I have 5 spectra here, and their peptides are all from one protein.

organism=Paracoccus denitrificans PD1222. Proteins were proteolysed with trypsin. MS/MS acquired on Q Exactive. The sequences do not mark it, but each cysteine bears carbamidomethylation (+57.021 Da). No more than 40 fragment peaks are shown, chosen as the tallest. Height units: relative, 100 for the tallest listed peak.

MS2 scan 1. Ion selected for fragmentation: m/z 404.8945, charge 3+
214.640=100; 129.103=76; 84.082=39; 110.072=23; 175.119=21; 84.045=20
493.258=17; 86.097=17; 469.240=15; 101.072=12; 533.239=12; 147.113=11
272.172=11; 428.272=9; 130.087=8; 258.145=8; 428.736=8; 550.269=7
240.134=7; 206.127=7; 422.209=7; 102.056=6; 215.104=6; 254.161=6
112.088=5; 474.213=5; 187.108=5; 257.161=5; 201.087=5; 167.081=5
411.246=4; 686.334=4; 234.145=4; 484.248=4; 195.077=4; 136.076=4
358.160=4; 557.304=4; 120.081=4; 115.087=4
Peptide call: VKEALEDPRR (0.99)
Matched peaks: {"214.640": "y3++", "84.082": "imm. K-NH3", "175.119": "y1", "84.045": "imm. E-H2O", "493.258": "y8++", "86.097": "imm. L/I", "428.272": "y3", "428.736": "y7++", "206.127": "y3-NH3++", "102.056": "imm. E", "112.088": "imm. R-NH3", "411.246": "y3-NH3", "484.248": "y8-H2O++", "358.160": "LED internal", "557.304": "y9++"}

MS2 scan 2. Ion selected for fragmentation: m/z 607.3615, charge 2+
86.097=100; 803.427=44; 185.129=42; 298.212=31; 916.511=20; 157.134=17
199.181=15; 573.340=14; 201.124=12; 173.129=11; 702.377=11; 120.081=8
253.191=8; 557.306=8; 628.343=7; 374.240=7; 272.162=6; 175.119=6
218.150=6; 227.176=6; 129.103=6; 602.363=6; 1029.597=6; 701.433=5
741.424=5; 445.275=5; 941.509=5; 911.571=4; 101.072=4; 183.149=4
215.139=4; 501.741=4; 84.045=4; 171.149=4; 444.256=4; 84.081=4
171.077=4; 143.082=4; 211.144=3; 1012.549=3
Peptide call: LAIITEGAAGVAK (0.99)
Matched peaks: {"86.097": "imm. L/I", "803.427": "y9", "185.129": "b2", "298.212": "b3", "916.511": "y10", "157.134": "a2", "199.181": "II-CO internal", "573.340": "y7", "201.124": "y2-NH3", "702.377": "y8", "374.240": "y4", "218.150": "y2", "227.176": "II internal", "129.103": "y1-H2O", "1029.597": "y11", "445.275": "y5", "215.139": "IT internal", "84.045": "imm. E-H2O", "84.081": "imm. K-NH3", "143.082": "AA internal"}
Probable co-eluting peptide: SLAAELAPEGVR, charge 2, m/z 606.83; its peaks: y1 175.119, b3 272.162, y5 557.306, y6 628.343, y7 741.424, y9 941.509, y10 1012.549

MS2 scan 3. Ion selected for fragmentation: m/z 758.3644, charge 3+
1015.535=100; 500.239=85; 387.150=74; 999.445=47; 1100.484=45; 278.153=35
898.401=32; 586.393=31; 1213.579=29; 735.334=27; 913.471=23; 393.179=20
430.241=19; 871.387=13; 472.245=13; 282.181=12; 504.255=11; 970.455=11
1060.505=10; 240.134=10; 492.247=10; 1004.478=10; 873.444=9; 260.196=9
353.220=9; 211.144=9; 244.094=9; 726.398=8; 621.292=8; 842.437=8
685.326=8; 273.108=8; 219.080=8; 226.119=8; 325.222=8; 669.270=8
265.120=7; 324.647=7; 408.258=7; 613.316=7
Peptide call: LKDAQNTAAM(ox)LTTYNEVDMK (0.99)
Matched peaks: {"999.445": "y8", "1100.484": "y9", "278.153": "y2", "898.401": "y7", "1213.579": "y10", "735.334": "y6", "913.471": "b9", "393.179": "y3", "1060.505": "b10", "492.247": "y4", "621.292": "y5", "842.437": "b8"}

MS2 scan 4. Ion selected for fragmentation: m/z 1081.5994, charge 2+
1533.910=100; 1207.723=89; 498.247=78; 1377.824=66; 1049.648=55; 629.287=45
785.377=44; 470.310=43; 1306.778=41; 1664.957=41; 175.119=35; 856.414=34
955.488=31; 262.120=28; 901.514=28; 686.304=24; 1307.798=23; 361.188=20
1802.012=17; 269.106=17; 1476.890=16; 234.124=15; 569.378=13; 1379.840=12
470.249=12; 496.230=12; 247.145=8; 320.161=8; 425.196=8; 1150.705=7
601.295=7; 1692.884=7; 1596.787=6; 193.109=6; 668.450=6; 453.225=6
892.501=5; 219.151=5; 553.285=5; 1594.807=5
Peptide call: NFVHMGVAVGTPNGLVVPVVR (0.99)
Matched peaks: {"1533.910": "y16", "1207.723": "y12", "498.247": "b4", "1377.824": "y14", "1049.648": "y10", "629.287": "b5", "785.377": "b7", "470.310": "y4", "1306.778": "y13", "1664.957": "y17", "175.119": "y1", "856.414": "b8", "955.488": "b9", "262.120": "b2", "901.514": "y18++", "686.304": "b6", "361.188": "b3", "1802.012": "y18", "269.106": "HM internal", "1476.890": "y15", "234.124": "a2", "569.378": "y5", "470.249": "a4", "247.145": "FV internal", "425.196": "VHMG internal", "1150.705": "y11", "601.295": "a5", "1692.884": "b17", "668.450": "y6", "892.501": "y18-H2O++", "219.151": "FV-CO internal"}

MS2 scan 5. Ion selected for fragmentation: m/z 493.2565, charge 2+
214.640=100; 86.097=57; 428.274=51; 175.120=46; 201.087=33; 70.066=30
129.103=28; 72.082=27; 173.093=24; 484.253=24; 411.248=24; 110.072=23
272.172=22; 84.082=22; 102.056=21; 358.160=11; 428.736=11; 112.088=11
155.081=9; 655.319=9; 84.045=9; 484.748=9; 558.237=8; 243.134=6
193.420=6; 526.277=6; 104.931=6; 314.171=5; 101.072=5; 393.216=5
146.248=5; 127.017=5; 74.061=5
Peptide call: EALEDPRR (0.98)
Matched peaks: {"86.097": "imm. L/I", "428.274": "y3", "175.120": "y1", "201.087": "b2", "70.066": "imm. P", "173.093": "a2", "484.253": "precursor-H2O++", "411.248": "y3-NH3", "102.056": "a1", "358.160": "LED internal", "428.736": "y7++", "112.088": "imm. R-NH3", "655.319": "y5-NH3", "84.045": "imm. E-H2O", "484.748": "precursor-NH3++", "558.237": "b5", "243.134": "LE internal", "526.277": "y4-NH3", "314.171": "b3", "393.216": "y6++"}

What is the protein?
Dihydrolipoyllysine-residue succinyltransferase component of 2-oxoglutarate dehydrogenase complex (Pden_0554, A1AZH2).

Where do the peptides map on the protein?
LAIITEGAAGVAK (179-191), LKDAQNTAAMLTTYNEVDMK (297-316), NFVHMGVAVGTPNGLVVPVVR (370-390), VKEALEDPRR (496-505), EALEDPRR (498-505).

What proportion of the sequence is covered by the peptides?
13% (64 of 510 residues).